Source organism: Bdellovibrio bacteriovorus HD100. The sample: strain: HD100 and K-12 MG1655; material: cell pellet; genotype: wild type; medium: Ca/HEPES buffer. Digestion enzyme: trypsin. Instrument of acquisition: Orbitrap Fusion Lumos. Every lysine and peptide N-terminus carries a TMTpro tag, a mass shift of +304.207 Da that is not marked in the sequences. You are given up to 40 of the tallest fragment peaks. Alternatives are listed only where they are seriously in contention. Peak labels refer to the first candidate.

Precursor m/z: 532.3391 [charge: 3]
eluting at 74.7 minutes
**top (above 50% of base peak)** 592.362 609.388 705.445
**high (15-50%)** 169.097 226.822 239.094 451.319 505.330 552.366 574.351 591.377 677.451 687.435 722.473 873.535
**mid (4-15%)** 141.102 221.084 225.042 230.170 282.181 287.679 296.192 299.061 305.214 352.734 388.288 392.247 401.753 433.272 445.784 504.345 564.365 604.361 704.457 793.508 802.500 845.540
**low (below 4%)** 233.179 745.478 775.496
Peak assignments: 141.10 (internal-PA-CO), 169.10 (internal-PA), 282.18 (internal-LPA), 296.19 (y_3-H2O²⁺), 305.21 (intact tag), 352.73 (y_4-H2O²⁺), 392.25 (b_1), 445.78 (y_6²⁺), 451.32 (y_1), 505.33 (b_2), 552.37 (y_2), 564.37 (a_3), 574.35 (b_3-H2O), 591.38 (y_3-H2O), 592.36 (b_3), 609.39 (y_3), 677.45 (a_4), 687.44 (b_4-H2O), 704.46 (y_4-H2O), 705.45 (b_4), 722.47 (y_4), 775.50 (y_5-H2O), 793.51 (y_5), 802.50 (b_5), 845.54 (a_6), 873.54 (b_6)
Best match: SLSLPAIGTK (99%)
Intensity explained: 83%
Cleavages seen: 9 of 9
Protein: Riboflavin biosynthesis protein RibD (ribD, Q6MHJ9)
Location: 6-15
Taxon: Bdellovibrio bacteriovorus